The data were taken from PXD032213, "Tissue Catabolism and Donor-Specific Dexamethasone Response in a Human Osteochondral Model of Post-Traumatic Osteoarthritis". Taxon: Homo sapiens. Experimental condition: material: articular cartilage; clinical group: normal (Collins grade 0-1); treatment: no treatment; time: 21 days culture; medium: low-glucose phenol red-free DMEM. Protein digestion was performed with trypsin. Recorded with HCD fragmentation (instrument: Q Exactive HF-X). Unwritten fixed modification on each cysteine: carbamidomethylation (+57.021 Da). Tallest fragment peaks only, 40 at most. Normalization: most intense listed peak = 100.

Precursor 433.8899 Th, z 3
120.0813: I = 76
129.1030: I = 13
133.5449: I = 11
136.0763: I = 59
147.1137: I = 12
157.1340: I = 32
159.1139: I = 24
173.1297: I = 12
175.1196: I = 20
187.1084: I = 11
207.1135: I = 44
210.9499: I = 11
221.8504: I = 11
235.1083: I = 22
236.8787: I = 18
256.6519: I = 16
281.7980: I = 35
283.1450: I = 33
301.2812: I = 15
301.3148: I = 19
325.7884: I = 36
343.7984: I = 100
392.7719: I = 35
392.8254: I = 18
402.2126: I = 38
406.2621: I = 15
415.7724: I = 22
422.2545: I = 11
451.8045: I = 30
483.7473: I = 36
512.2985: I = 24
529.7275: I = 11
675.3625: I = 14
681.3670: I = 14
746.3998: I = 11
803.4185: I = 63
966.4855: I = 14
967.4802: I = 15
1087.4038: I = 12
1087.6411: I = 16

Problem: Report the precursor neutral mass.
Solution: The m/z less the proton mass (1.00728), all multiplied by 3, is 1298.648 Da.

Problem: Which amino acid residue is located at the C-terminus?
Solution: R (arginine).

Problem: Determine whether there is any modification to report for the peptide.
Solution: None to report.

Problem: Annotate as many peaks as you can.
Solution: {"y1": 175.12, "y4": 512.30, "y4 2+": 256.65, "y5": 675.36, "y6": 746.40, "y7": 803.42, "y7 2+": 402.21, "y8": 966.49, "y8 2+": 483.75, "b2": 187.11, "a2": 159.11, "immonium F": 120.08, "immonium Y": 136.08, "y8 M+1": 967.48}

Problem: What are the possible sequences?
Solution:
1. VSFYGAYHSLR (prob. 99%)

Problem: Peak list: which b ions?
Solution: b2.

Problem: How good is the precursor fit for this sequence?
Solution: Expected m/z 433.8875; deviation +5.5 ppm.